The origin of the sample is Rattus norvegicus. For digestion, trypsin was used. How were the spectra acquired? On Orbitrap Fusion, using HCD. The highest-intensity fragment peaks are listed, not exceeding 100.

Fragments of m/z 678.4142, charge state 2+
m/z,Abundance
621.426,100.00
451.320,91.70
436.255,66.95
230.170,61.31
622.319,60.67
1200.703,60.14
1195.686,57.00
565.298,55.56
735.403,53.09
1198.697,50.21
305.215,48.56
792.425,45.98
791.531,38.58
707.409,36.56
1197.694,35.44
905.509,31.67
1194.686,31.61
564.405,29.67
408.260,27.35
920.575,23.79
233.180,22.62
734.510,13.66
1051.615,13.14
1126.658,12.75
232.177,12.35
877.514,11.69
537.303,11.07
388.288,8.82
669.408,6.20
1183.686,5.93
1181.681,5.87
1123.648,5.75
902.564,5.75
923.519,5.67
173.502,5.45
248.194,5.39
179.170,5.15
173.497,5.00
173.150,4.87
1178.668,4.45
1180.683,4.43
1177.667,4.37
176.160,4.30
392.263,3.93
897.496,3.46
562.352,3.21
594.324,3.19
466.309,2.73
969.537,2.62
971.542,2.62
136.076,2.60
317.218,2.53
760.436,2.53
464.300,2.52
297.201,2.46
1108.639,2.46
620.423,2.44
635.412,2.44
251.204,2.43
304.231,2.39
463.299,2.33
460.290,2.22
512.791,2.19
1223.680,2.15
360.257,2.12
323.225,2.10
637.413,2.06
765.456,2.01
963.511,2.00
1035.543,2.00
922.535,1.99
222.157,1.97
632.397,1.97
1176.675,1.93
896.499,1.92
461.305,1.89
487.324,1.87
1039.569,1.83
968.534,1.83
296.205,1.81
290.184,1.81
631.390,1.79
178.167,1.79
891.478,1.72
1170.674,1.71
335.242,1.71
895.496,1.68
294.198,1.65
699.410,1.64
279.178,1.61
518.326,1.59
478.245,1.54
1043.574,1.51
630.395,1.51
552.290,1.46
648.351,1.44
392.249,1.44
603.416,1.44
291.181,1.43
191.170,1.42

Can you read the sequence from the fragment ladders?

For the precursor at m/z 678.4142 in charge state 2+, the neutral mass is 1354.814 Da.

y series, C-terminal residue first, counted from water plus a proton (19.018):
y1 451.320: +432.302 = K(+304.21)
y2 564.405: +113.085 = L/I
y3 621.426: +57.021 = G
y4 734.510: +113.084 = L/I
y5 791.531: +57.021 = G
y6 920.575: +129.044 = E
How far from the last y ion to MH+? 435.25 = M with the terminal +304.21

b ladder from the N-terminus, baseline proton = 1.007:
b1 436.255: +435.248 = M with the terminal +304.21
b2 565.298: +129.043 = E
b3 622.319: +57.021 = G
b4 735.403: +113.084 = L/I
b5 792.425: +57.022 = G
b6 905.509: +113.084 = L/I
Delta mass, final b ion to full peptide (MH+ minus water): 432.30 = K(+304.21)

The matched peptide reads (tmtpro)-MEGIGLK(tmtpro) and has a calculated mass of 1354.814 Da. Note that the steps do not separate L from I.

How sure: firm
Annotated peaks: 451.320 y1, 564.405 y2, 621.426 y3, 734.510 y4, 791.531 y5, 920.575 y6, 436.255 b1, 565.298 b2, 622.319 b3, 735.403 b4, 792.425 b5, 905.509 b6, 603.416 y3-H2O, 902.564 y6-H2O, 408.260 a1, 537.303 a2, 594.324 a3, 707.409 a4, 877.514 a6, 669.408 precursor-H2O++, 305.215 cleaved tag